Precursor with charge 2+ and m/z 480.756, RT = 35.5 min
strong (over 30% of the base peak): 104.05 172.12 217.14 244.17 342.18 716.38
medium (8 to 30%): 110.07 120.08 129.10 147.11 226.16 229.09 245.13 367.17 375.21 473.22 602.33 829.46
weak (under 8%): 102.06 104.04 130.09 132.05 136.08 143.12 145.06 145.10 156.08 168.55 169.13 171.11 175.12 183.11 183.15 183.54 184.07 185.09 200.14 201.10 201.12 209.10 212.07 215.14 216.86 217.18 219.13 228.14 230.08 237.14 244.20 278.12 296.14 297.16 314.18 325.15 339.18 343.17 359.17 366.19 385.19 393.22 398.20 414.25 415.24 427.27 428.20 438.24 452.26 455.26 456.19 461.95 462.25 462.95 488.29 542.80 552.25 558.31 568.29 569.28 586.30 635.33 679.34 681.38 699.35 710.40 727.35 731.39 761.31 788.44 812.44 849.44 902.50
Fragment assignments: 147.11 [y1] | 244.17 [y2] | 375.21 [y3] | 488.29 [y4] | 602.33 [y5] | 716.38 [y6] | 829.46 [y7] | 245.13 [b2] | 359.17 [b3] | 473.22 [b4] | 586.30 [b5] | 129.10 [y1-H2O] | 130.09 [y1-NH3] | 226.16 [y2-H2O] | 699.35 [y6-NH3] | 812.44 [y7-NH3] | 456.19 [b4-NH3] | 568.29 [b5-H2O] | 569.28 [b5-NH3] | 217.14 [a2] | 200.14 [int(LN-CO)] | 228.14 [int(LN)] | 229.09 [int(NN)] | 342.18 [int(LNN)] | 455.26 [int(LNNI)] | 104.05 [imm(M)]
Possible peptides:
1. MLNNIMPK	99%
Monoisotopic mass: 959.4932 Da; Share of listed intensity explained: 69%; Backbone bonds with an ion: 7 of 7; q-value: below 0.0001; Protein: Small ribosomal subunit protein uS3m (VAR1, P02381); Organism: Saccharomyces cerevisiae; Neutral mass: 959.497 Da

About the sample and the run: Organism: Saccharomyces cerevisiae. Conditions of this sample: material: mitochondria; genotype: fmp40 deletion; method: Orbitrap Exploris 480, DDA positive mode. For digestion, trypsin was used. Spectra were acquired by HCD fragmentation.